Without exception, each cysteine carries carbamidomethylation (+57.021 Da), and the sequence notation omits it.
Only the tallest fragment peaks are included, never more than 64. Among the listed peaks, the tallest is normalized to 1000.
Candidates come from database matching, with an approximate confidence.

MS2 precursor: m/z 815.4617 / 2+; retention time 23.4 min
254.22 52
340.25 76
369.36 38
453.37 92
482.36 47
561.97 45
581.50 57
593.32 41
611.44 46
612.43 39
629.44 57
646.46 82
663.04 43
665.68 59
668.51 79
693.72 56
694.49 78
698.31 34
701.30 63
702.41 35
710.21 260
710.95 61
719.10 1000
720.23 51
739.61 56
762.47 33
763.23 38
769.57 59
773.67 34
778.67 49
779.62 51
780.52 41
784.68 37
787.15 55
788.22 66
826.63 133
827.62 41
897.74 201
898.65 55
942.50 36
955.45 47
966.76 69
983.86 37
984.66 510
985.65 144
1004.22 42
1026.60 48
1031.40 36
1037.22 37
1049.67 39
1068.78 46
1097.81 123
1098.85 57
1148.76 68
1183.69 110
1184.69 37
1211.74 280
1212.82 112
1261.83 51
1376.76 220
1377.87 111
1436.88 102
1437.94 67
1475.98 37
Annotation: y2 at 254.22; y3 at 369.36; y4 at 482.36; y5 at 581.50; b6-NH3 at 629.44; b6 at 646.46; y6 at 668.51; y14-H2O(2+) at 710.21; y14(2+) at 719.10; y7 at 739.61; y15(2+) at 787.15; y8 at 826.63; y8+i at 827.62; y9 at 897.74; y9+i at 898.65; y10 at 984.66; y10+i at 985.65; b11 at 1049.67; y11 at 1097.81; y11+i at 1098.85; b12 at 1148.76; y12 at 1211.74; y12+i at 1212.82; b13 at 1261.83; b14 at 1376.76; b14+i at 1377.87; y14 at 1436.88; y14+i at 1437.94; b15 at 1475.98
Proposed peptide: GK[+8.0142]PQNLSASASVLDVK[+8.0142]
Estimated confidence: 99%
PTMs: a heavy SILAC label on K2 and a heavy SILAC label on K16 | Error: +1.2 ppm | Cleavages seen: 14 of 15 | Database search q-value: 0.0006 | Source protein: Sal-like protein 4 (Sall4, Q8BX22) | Taxon: Mus musculus | Observed mass: 1628.909 Da | Residues the ladder does not order: P3-Q4

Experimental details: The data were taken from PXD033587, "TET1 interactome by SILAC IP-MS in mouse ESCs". Sampled organism(s): Mus musculus. Sample details: material: embryonic stem cells; silac mix: empty vector IP (light) vs Tet1 FLAG IP (heavy). The peptides come from proteins digested with trypsin. These are CID spectra acquired on LTQ Orbitrap Velos. Low-resolution MS/MS; allow 0.5 m/z on fragment masses.